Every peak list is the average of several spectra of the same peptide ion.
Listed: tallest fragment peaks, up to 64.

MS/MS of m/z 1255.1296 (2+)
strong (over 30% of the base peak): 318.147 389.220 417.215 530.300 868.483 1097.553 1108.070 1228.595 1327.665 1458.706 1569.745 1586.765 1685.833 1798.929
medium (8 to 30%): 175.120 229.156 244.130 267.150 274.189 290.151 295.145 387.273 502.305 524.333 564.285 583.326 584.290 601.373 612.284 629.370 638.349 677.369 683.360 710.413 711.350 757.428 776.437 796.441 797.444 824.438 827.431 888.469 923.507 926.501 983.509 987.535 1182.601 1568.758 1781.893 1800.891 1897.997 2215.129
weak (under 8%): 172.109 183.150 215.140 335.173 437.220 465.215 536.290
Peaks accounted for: 175.120 [y1] | 274.189 [y2] | 387.273 [y3] | 524.333 [y4] | 710.413 [y5] | 797.444 [y6] | 868.483 [y7] | 983.509 [y8] | 1097.553 [y9] | 1228.595 [y10] | 1327.665 [y11] | 1458.706 [y12] | 1586.765 [y13] | 1685.833 [y14] | 1798.929 [y15] | 1897.997 [y16] | 2215.129 [y19] | 1108.070 [y19^2+] | 295.145 [b2] | 612.284 [b5] | 711.350 [b6] | 824.438 [b7] | 923.507 [b8] | 1182.601 [b10] | 1568.758 [y13-H2O] | 1569.745 [y13-NH3] | 267.150 [a2] | 584.290 [a5] | 683.360 [a6] | 796.441 [a7] | 318.147 [PGY internal] | 417.215 [PGYV internal] | 465.215 [FPGY internal] | 530.300 [PGYVL internal] | 629.370 [PGYVLV internal]
Call: FFPGYVLVQMVMNDASWHLVR
Certainty: 99%
Alternative assignments: none
Formula: C118H173N29O28S2 | Monoisotopic mass: 2508.2446 Da | Species: Escherichia coli | Order not fixed by the main ion series: P3-Y5

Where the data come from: Taxon: Escherichia coli. The fragmentation method was HCD.